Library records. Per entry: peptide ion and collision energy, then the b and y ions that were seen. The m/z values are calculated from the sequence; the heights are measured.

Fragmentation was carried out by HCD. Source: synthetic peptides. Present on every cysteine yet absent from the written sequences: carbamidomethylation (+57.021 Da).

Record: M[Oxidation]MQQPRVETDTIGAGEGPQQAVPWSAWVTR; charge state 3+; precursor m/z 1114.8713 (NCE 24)
mass=175.119, height=3 = y1
mass=276.167, height=5 = y2
mass=279.083, height=1 = b2
mass=375.235, height=5 = y3
mass=407.142, height=2 = b3
mass=501.761, height=6 = y8++
mass=535.200, height=2 = b4
mass=561.314, height=6 = y4
mass=632.352, height=4 = y5
mass=667.297, height=2 = b11++
mass=719.383, height=6 = y6
mass=752.350, height=2 = b13++
mass=763.399, height=7 = y13++
mass=787.869, height=2 = b14++
mass=791.910, height=5 = y14++
mass=816.379, height=1 = b15++
mass=880.901, height=2 = b16++
mass=884.942, height=3 = y16++
mass=905.463, height=2 = y7
mass=909.411, height=3 = b17++
mass=948.971, height=4 = y18++
mass=957.938, height=1 = b18++
mass=1002.516, height=100 = y8
mass=1005.513, height=3 = y19++
mass=1016.465, height=3 = b8
mass=1021.967, height=2 = b19++
mass=1085.996, height=4 = b20++
mass=1101.584, height=13 = y9
mass=1117.513, height=2 = b9
mass=1121.515, height=14 = b21++
mass=1171.049, height=20 = b22++
mass=1232.540, height=2 = b10
mass=1300.680, height=4 = y11
mass=1333.588, height=2 = b11
mass=1404.707, height=2 = y26++
mass=1446.672, height=7 = b12
mass=1503.693, height=2 = b13
mass=1525.791, height=2 = y13
mass=1534.224, height=1 = b28++
mass=1574.730, height=5 = b14
mass=1582.812, height=3 = y14
mass=1760.794, height=5 = b16
mass=1768.877, height=1 = y16
mass=1817.816, height=3 = b17

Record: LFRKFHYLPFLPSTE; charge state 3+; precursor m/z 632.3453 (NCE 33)
mass=148.060, height=36 = y1
mass=249.108, height=36 = y2
mass=261.160, height=2 = b2
mass=336.140, height=4 = y3
mass=415.245, height=4 = b6++
mass=417.261, height=2 = b3
mass=433.193, height=43 = y4
mass=496.777, height=9 = b7++
mass=553.319, height=46 = b8++
mass=601.845, height=12 = b9++
mass=675.380, height=89 = b10++
mass=692.424, height=1 = b5
mass=731.922, height=100 = b11++
mass=780.448, height=3 = b12++
mass=790.398, height=3 = y7
mass=817.938, height=2 = y13++
mass=823.964, height=7 = b13++
mass=829.483, height=5 = b6
mass=874.488, height=1 = b14++
mass=992.547, height=7 = b7
mass=1105.630, height=22 = b8
mass=1202.683, height=2 = b9
mass=1462.836, height=2 = b11

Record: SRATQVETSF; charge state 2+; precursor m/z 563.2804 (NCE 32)
mass=166.086, height=56 = y1
mass=244.140, height=2 = b2
mass=253.118, height=56 = y2
mass=272.646, height=4 = b5++
mass=322.180, height=5 = b6++
mass=354.166, height=8 = y3
mass=416.225, height=9 = b4
mass=437.225, height=8 = b8++
mass=544.284, height=50 = b5
mass=643.352, height=54 = b6
mass=772.395, height=100 = b7
mass=873.442, height=41 = b8
mass=960.474, height=27 = b9

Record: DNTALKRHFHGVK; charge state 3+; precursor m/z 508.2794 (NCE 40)
mass=147.113, height=100 = y1
mass=230.077, height=28 = b2
mass=246.181, height=10 = y2
mass=303.203, height=20 = y3
mass=331.125, height=5 = b3
mass=440.262, height=14 = y4
mass=504.796, height=14 = y8++
mass=561.338, height=12 = y9++
mass=587.330, height=10 = y5
mass=596.857, height=20 = y10++
mass=647.381, height=21 = y11++

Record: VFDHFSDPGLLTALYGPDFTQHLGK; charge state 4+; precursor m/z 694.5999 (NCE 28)
mass=147.113, height=6 = y1
mass=204.134, height=20 = y2
mass=317.218, height=11 = y3
mass=342.195, height=2 = y6++
mass=415.730, height=4 = y7++
mass=424.682, height=3 = b7++
mass=454.277, height=10 = y4
mass=459.238, height=5 = y12+++
mass=499.230, height=3 = b4
mass=501.719, height=15 = b9++
mass=516.600, height=5 = y14+++
mass=521.769, height=33 = y9++
mass=550.280, height=86 = y10++
mass=554.295, height=3 = y15+++
mass=558.261, height=45 = b10++
mass=582.336, height=8 = y5
mass=614.803, height=22 = b11++
mass=631.812, height=100 = y11++
mass=643.347, height=15 = y18+++
mass=646.298, height=4 = b5
mass=665.327, height=27 = b12++
mass=683.383, height=16 = y6
mass=688.354, height=74 = y12++
mass=700.846, height=4 = b13++
mass=723.872, height=62 = y13++
mass=774.396, height=96 = y14++
mass=830.938, height=39 = y15++
mass=848.357, height=45 = b7
mass=887.480, height=5 = y16++
mass=915.991, height=4 = y17++
mass=945.479, height=6 = y8
mass=1002.432, height=66 = b9
mass=1042.532, height=20 = y9
mass=1099.553, height=43 = y10
mass=1115.516, height=64 = b10
mass=1228.600, height=8 = b11
mass=1262.616, height=15 = y11

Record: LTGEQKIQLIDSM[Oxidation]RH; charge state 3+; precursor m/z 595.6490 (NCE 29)
mass=156.077, height=11 = y1
mass=215.139, height=39 = b2
mass=272.160, height=1 = b3
mass=273.626, height=6 = y4++
mass=312.178, height=3 = y2
mass=331.140, height=6 = y5++
mass=385.724, height=1 = b7++
mass=387.682, height=8 = y6++
mass=401.203, height=3 = b4
mass=444.224, height=6 = y7++
mass=449.753, height=9 = b8++
mass=459.213, height=3 = y3
mass=506.295, height=5 = b9++
mass=508.253, height=3 = y8++
mass=529.262, height=4 = b5
mass=546.245, height=21 = y4
mass=562.837, height=1 = b10++
mass=564.795, height=3 = y9++
mass=620.351, height=2 = b11++
mass=628.843, height=9 = y10++
mass=657.357, height=9 = b6
mass=661.272, height=50 = y5
mass=692.872, height=12 = y11++
mass=757.393, height=6 = y12++
mass=770.441, height=7 = b7
mass=774.356, height=26 = y6
mass=785.904, height=100 = y13++
mass=815.435, height=3 = b14++
mass=836.428, height=56 = y14++
mass=887.440, height=15 = y7
mass=898.499, height=12 = b8
mass=1011.583, height=10 = b9
mass=1015.499, height=13 = y8
mass=1128.583, height=9 = y9
mass=1256.678, height=2 = y10

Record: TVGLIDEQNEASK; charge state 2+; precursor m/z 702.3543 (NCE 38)
mass=147.113, height=49 = y1
mass=201.123, height=100 = b2
mass=234.145, height=23 = y2
mass=258.145, height=74 = b3
mass=305.182, height=16 = y3
mass=434.225, height=10 = y4
mass=548.267, height=18 = y5
mass=676.326, height=10 = y6
mass=805.369, height=14 = y7
mass=920.396, height=32 = y8
mass=1033.480, height=25 = y9
mass=1203.585, height=18 = y11

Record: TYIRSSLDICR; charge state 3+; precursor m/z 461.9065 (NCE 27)
mass=175.119, height=3 = y1
mass=224.620, height=1 = y3++
mass=265.118, height=7 = b2
mass=267.655, height=1 = b4++
mass=282.134, height=1 = y4++
mass=311.171, height=1 = b5++
mass=335.150, height=7 = y2
mass=338.676, height=1 = y5++
mass=354.687, height=1 = b6++
mass=378.202, height=1 = b3
mass=411.229, height=1 = b7++
mass=448.234, height=13 = y3
mass=468.743, height=1 = b8++
mass=503.759, height=7 = y8++
mass=534.303, height=1 = b4
mass=560.301, height=100 = y9++
mass=563.261, height=18 = y4
mass=621.336, height=1 = b5
mass=641.832, height=28 = y10++
mass=676.345, height=2 = y5
mass=708.367, height=5 = b6
mass=763.377, height=1 = y6
mass=821.452, height=1 = b7
mass=850.409, height=1 = y7
mass=936.479, height=2 = b8

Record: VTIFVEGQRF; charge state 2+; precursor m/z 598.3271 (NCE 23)
mass=166.086, height=4 = y1
mass=201.123, height=31 = b2
mass=314.207, height=11 = b3
mass=322.187, height=7 = y2
mass=368.193, height=1 = y6++
mass=441.727, height=7 = y7++
mass=450.246, height=5 = y3
mass=461.276, height=25 = b4
mass=498.269, height=34 = y8++
mass=507.267, height=42 = y4
mass=515.788, height=18 = b9++
mass=548.793, height=5 = y9++
mass=560.344, height=13 = b5
mass=636.310, height=72 = y5
mass=689.387, height=8 = b6
mass=735.378, height=71 = y6
mass=746.408, height=1 = b7
mass=874.467, height=2 = b8
mass=882.447, height=100 = y7
mass=995.531, height=47 = y8
mass=1030.568, height=2 = b9
mass=1096.579, height=10 = y9

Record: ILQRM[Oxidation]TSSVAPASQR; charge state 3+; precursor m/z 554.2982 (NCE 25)
mass=175.119, height=1 = y1
mass=227.175, height=4 = b2
mass=231.127, height=1 = y4++
mass=279.653, height=39 = y5++
mass=303.178, height=1 = y2
mass=315.172, height=12 = y6++
mass=329.689, height=1 = b5++
mass=355.234, height=1 = b3
mass=364.706, height=1 = y7++
mass=380.213, height=2 = b6++
mass=390.210, height=3 = y3
mass=408.222, height=1 = y8++
mass=423.729, height=3 = b7++
mass=451.738, height=1 = y9++
mass=461.247, height=6 = y4
mass=467.245, height=7 = b8++
mass=511.335, height=1 = b4
mass=516.779, height=7 = b9++
mass=552.298, height=8 = b10++
mass=558.299, height=100 = y5
mass=600.824, height=1 = b11++
mass=629.337, height=26 = y6
mass=636.342, height=1 = b12++
mass=653.830, height=2 = y12++
mass=658.370, height=1 = b5
mass=717.860, height=14 = y13++
mass=728.405, height=5 = y7
mass=759.418, height=1 = b6
mass=774.402, height=5 = y14++
mass=815.437, height=6 = y8
mass=846.450, height=3 = b7
mass=902.469, height=1 = y9
mass=933.482, height=9 = b8
mass=1003.517, height=1 = y10
mass=1032.551, height=7 = b9
mass=1103.588, height=9 = b10

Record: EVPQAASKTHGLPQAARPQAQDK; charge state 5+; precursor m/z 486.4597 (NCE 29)
mass=147.113, height=43 = y1
mass=229.118, height=29 = b2
mass=262.140, height=12 = y2
mass=403.883, height=54 = y11+++
mass=406.219, height=8 = b8++
mass=457.246, height=32 = y8++
mass=492.765, height=80 = y9++
mass=506.271, height=19 = y14+++
mass=525.267, height=9 = b5
mass=525.272, height=9 = b10++
mass=556.794, height=29 = y10++
mass=605.320, height=100 = y11++
mass=611.662, height=15 = y17+++
mass=635.341, height=22 = y18+++
mass=659.020, height=82 = y19+++
mass=683.336, height=8 = b7
mass=686.347, height=13 = y6
mass=690.373, height=24 = y13++
mass=701.707, height=36 = y20+++
mass=758.903, height=24 = y14++
mass=809.426, height=8 = y15++

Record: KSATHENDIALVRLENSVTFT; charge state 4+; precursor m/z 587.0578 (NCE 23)
mass=120.066, height=100 = y1
mass=267.134, height=58 = y2
mass=368.182, height=8 = y3
mass=384.685, height=7 = b7++
mass=498.741, height=10 = b9++
mass=534.259, height=16 = b10++
mass=583.314, height=35 = y10++
mass=597.983, height=8 = b16+++
mass=626.994, height=31 = b17+++
mass=693.699, height=67 = b19+++
mass=939.987, height=34 = b17++
mass=989.521, height=20 = b18++
mass=1040.045, height=15 = b19++